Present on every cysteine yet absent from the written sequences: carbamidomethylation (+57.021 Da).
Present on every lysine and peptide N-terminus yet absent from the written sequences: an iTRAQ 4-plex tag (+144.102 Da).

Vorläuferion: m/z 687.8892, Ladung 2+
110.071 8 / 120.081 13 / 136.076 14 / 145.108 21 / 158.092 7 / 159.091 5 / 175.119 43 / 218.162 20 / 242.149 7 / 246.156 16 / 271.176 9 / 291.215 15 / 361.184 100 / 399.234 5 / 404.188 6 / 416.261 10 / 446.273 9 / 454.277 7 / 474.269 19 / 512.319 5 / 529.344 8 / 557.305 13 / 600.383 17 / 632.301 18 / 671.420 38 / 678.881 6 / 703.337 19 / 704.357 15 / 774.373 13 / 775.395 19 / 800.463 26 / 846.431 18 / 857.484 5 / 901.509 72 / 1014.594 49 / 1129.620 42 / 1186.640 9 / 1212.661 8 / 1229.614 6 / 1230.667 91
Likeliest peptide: TDITEAALGALR, probability 99%
Modifications: only the fixed ones
Theoretical neutral mass: 1373.7636 Da
Error: +0.2 ppm
Matched intensity: 71%
Bonds covered: 9 of 11
Protein match: NADPH:adrenodoxin oxidoreductase, mitochondrial (Fdxr, Q61578)
Location: 208-219
Protein's organism: Mus musculus
Measured neutral mass: 1373.764 Da
Explained peaks: cleaved tag (145.108), y1-NH3 (158.092), y1 (175.119), a1 (218.162), int(ALG) (242.149), b1 (246.156), y2-NH3 (271.176), b2 (361.184), y4-NH3 (399.234), y4 (416.261), a3 (446.273), b3 (474.269), y5-NH3 (512.319), y5 (529.344), b4-H2O (557.305), y6 (600.383), y7 (671.420), precursor-H2O^2 (678.881), b5 (704.357), b6 (775.395), y8 (800.463), b7 (846.431), y9 (901.509), y10 (1014.594), y11 (1129.620)

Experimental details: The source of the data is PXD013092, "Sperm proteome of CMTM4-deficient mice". The biological material was derived from Mus musculus. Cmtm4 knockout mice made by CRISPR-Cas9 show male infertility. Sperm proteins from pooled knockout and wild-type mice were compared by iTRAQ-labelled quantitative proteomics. Recorded for this sample: material: sperm; itraq mix: Cmtm4 knockout and wild type. Digestion of the proteins employed trypsin. Instrument for these spectra: Q Exactive.